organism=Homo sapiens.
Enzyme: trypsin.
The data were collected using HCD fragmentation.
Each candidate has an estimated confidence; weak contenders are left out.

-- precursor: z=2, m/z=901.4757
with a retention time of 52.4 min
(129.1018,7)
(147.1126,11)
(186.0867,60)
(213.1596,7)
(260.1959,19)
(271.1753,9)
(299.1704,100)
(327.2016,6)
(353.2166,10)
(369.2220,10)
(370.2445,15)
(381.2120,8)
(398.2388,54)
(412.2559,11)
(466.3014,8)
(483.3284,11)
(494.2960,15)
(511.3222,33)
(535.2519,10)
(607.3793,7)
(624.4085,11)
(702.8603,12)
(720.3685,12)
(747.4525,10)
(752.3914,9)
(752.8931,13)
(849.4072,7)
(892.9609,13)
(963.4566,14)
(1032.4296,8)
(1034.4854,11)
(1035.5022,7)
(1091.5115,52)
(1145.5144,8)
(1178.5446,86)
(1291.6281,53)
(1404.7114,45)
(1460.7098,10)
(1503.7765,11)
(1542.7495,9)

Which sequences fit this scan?
ANLVLLSGANEGKC[+57.0215]DLK
Probability correct: 99%

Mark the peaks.
- y1-H2O, 129.1018
- y1, 147.1126
- b2, 186.0867
- int LV, 213.1596
- y2, 260.1959
- a3, 271.1753
- b3, 299.1704
- int NLV, 327.2016
- a4, 370.2445
- b4-NH3, 381.2120
- b4, 398.2388
- a5, 483.3284
- b5-NH3, 494.2960
- b5, 511.3222
- y4, 535.2519
- b6-NH3, 607.3793
- b6, 624.4085
- y13++, 702.8603
- y6, 720.3685
- y14++, 752.3914
- y14++ M+1, 752.8931
- y7, 849.4072
- parent-NH3++, 892.9609
- y8, 963.4566
- y9, 1034.4854
- y10, 1091.5115
- y11, 1178.5446
- y12, 1291.6281
- y13, 1404.7114
- y14, 1503.7765
- b15, 1542.7495

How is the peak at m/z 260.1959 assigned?
m/z 260.1959 is assigned as y2, that is, the last 2 residues (LK), charge 1+.

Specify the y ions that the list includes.
y1, y2, y4, y6, y7, y8, y9, y10, y11, y12, y13 and y14.

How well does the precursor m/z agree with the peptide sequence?
Theoretical m/z = 901.4775, thus error = -2.0 ppm.